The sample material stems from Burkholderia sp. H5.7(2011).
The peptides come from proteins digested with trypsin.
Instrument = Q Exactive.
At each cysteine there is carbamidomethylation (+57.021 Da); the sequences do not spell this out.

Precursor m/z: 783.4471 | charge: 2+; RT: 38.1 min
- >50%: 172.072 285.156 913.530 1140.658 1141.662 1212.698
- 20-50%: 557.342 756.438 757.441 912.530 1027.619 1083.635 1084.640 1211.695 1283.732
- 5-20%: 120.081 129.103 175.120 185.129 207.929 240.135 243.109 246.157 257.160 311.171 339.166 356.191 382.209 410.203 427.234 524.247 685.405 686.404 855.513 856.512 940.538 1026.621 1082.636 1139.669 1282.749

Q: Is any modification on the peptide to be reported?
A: None.

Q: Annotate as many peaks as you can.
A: y_1 175.120, y_2 246.157, y_5 557.342, y_6 685.405, y_7 756.438, y_8 855.513, y_9 912.530, y_11 1082.636, y_12 1139.669, b_2 172.072, b_3 285.156, b_4 356.191, b_5 427.234, b_4-NH3 339.166, b_5-NH3 410.203, b_7-NH3 524.247, a_3 257.160

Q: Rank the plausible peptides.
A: GNLAAGGLGVAQPLTAR
Probability: 99%